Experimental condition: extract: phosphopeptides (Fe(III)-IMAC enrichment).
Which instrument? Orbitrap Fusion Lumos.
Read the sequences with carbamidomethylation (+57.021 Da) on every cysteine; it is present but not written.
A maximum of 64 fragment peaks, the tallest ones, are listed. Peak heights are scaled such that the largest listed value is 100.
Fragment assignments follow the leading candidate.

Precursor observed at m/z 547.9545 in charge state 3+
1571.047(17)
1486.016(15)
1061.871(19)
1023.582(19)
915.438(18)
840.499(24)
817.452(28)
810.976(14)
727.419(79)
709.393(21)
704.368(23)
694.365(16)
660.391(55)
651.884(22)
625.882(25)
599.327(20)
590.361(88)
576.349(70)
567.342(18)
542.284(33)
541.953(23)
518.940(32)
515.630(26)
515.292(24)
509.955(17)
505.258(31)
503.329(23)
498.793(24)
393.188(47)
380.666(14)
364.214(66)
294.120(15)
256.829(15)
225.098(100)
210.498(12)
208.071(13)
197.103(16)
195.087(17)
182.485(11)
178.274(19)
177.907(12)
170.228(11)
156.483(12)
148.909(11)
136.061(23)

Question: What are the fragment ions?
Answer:
y4: 503.33
y5: 590.36
y6: 727.42
y6++: 364.21
y7: 840.50
y10++: 576.35
y11++: 625.88
y13+++: 518.94
b2: 225.10
b8: 915.44
y10-H2O++: 567.34
y12-H3PO4++: 660.39
b3-H3PO4: 294.12
b4-H3PO4: 393.19
b7-H3PO4: 704.37
b8-H3PO4: 817.45
a2: 197.10
p-H3PO4+++: 515.29
p-H2O+++: 541.95
p-H3PO4+++ isotope: 515.63
p-H2O+++ isotope: 542.28

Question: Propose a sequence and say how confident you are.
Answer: SHS[+79.9663]VPTILHSSLRK (0.99)